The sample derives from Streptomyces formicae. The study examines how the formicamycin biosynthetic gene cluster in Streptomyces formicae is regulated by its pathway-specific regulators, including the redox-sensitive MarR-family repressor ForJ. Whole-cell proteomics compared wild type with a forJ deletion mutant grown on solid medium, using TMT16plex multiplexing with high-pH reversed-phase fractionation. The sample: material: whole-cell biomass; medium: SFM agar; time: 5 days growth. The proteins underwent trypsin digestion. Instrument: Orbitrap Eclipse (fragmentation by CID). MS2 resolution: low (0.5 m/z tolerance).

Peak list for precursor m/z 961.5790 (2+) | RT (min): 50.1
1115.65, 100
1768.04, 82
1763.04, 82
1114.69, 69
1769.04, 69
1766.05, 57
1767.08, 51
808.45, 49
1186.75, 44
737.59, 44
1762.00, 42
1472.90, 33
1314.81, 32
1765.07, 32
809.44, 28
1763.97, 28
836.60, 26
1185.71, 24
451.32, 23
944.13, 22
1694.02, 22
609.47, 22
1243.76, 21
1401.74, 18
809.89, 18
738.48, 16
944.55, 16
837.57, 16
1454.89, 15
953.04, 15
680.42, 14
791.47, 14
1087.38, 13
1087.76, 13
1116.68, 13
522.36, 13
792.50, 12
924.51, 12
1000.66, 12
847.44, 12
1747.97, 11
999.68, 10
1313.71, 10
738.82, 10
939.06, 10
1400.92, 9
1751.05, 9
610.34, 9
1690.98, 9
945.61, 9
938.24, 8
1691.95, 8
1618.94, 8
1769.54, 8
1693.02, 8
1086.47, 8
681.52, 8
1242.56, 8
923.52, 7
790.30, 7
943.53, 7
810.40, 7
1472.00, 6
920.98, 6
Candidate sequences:
1. [TMTpro]-K[TMTpro]VYDQASAK[TMTpro] (0.99)
Chemical formula: C68[13C]21H147N15[15N]6O24; Calculated mass: 1921.1454 Da; Precursor error: -1.0 ppm; Intensity explained: 31%; Cleavages seen: 8 of 8; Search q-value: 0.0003; From protein: Maltose/maltodextrin ABC transporter, substrate binding periplasmic protein MalE (KY5_2223, A0A291Q685); Organism: Streptomyces formicae; Observed mass: 1921.143 Da; Residues whose order the peaks leave open: none
Peak identities:
m/z 1114.69: b4
m/z 808.45: y5
m/z 737.59: b1
m/z 809.44: y5+i
m/z 836.60: b2
m/z 1185.71: y8
m/z 451.32: y1
m/z 609.47: y3
m/z 738.48: b1+i
m/z 837.57: b2+i
m/z 1454.89: b8-17
m/z 680.42: y4
m/z 791.47: y5-17
m/z 522.36: y2
m/z 999.68: b3
m/z 1313.71: b6
m/z 1400.92: b7
m/z 610.34: y3+i
m/z 1086.47: y7
m/z 681.52: y4+i
m/z 1242.56: b5
m/z 923.52: y6
m/z 1472.00: b8